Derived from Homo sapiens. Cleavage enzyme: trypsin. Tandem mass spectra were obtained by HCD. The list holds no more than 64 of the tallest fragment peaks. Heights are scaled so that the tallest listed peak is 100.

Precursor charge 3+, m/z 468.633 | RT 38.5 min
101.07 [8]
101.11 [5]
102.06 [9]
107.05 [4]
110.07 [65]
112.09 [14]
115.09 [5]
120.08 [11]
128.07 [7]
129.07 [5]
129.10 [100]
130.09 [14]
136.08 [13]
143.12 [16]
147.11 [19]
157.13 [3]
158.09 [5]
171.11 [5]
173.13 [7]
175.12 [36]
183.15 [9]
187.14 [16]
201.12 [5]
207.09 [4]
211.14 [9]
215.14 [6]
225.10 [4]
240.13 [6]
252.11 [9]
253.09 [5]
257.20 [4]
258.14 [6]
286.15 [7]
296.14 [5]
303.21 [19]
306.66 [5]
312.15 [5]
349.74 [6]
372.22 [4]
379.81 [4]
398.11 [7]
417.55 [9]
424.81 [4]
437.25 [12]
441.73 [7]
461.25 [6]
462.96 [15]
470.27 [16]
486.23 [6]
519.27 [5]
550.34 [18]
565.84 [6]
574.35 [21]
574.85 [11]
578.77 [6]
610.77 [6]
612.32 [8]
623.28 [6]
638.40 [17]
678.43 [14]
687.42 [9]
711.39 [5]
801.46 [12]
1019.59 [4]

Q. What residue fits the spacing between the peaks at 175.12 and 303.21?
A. For a gap of 128.09, the match is lysine (K), with residue mass 128.09.

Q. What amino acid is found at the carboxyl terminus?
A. It is arginine (R).

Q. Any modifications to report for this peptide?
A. No, none.

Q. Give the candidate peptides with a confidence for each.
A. KKPILLVHGDKR
ID confidence: very high

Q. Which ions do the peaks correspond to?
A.
b_2 2+ 129.10
immonium H 110.07
y_1 175.12
y_10 2+ 574.35
y_2 303.21
y_11 2+ 638.40
parent-NH3 3+ 462.96
immonium R-NH3 112.09
int(PI) 211.14
int(PI-CO) 183.15
y_5 612.32
y_10-NH3 2+ 565.84
a_1 101.11
y_5 2+ 306.66
y_1-NH3 158.09
y_6 711.39
b_2 257.20